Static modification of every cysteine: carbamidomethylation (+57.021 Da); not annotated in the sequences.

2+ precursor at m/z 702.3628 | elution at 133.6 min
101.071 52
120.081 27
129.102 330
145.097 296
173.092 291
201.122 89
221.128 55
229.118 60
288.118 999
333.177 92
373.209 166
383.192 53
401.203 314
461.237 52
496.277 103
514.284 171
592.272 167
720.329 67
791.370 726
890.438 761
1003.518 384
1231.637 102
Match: TADLLVAQMQADK
Match probability: 99%
PTMs: none
Calculated monoisotopic mass: 1402.7126 Da
Error: -1.1 ppm
Matched intensity: 98%
Source protein: Glutathione hydrolase proenzyme (ggt, Q88E09)
Residues: 221-233
Precursor neutral mass: 1402.711 Da
Order not shown by the fragments: T1-A2, A11-K13
Fragment matches: {"y3+": 333.177, "y4+": 461.237, "y5+": 592.272, "y6+": 720.329, "y7+": 791.370, "y8+": 890.438, "y9+": 1003.518, "y11+": 1231.637, "b2+": 173.092, "b3+": 288.118, "b4+": 401.203, "b5+": 514.284, "y1-H2O+": 129.102, "b4-H2O+": 383.192, "b5-H2O+": 496.277, "a2+": 145.097, "a4+": 373.209, "int. DL-CO": 201.122, "int. DL": 229.118, "imm Q": 101.071}

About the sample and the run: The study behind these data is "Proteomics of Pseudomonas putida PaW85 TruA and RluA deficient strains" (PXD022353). This sample is of Pseudomonas putida KT2440 origin. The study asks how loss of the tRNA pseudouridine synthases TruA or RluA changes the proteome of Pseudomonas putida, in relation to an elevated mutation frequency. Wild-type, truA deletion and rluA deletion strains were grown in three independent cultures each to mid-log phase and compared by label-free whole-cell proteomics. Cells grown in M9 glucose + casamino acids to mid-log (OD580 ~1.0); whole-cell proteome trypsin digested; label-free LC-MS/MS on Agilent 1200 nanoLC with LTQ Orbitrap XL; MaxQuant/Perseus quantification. Enzymatic digestion was performed using trypsin. Acquisition was done on LTQ Orbitrap XL.